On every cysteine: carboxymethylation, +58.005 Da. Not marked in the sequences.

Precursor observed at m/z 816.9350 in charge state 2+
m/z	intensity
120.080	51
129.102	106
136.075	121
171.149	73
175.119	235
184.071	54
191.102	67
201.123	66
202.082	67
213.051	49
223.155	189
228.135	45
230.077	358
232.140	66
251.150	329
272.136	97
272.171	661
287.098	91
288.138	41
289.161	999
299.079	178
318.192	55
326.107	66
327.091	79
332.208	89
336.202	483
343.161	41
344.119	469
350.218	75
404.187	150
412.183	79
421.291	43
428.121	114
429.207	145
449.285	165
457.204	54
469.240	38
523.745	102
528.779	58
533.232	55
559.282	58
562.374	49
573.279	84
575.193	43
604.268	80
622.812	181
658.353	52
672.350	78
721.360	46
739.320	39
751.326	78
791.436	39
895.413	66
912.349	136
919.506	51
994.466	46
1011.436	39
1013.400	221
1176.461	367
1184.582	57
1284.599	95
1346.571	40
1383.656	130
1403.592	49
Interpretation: VVHLLNDQHMGVVTA
ID confidence: secure, 99%
Mods: none | Molecular formula: C71H117N21O21S | Calculated mass: 1631.8454 Da | Precursor mass error: +6.2 ppm | Matched intensity: 17% | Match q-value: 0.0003 | Neutral mass: 1631.855 Da | Cleavage: one end was not made by the enzyme
Ion assignments:
a2	171.149
y2	191.102
b3-H2O	318.192
b3	336.202
a4	421.291
b4	449.285
b9^2	528.779
y6-H2O	559.282
b5	562.374
b11^2	622.812
b12^2	672.350
b7	791.436
b8	919.506
y11	1184.582

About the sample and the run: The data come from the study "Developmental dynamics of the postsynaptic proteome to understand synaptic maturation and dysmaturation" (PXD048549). Species in the dataset: Callithrix jacchus and Mus musculus. The sample: health: normal; time: adult; extract: postsynaptic density fraction. The peptides come from proteins digested with trypsin. Peptides were fragmented with HCD and the spectra were recorded on Q Exactive HF-X.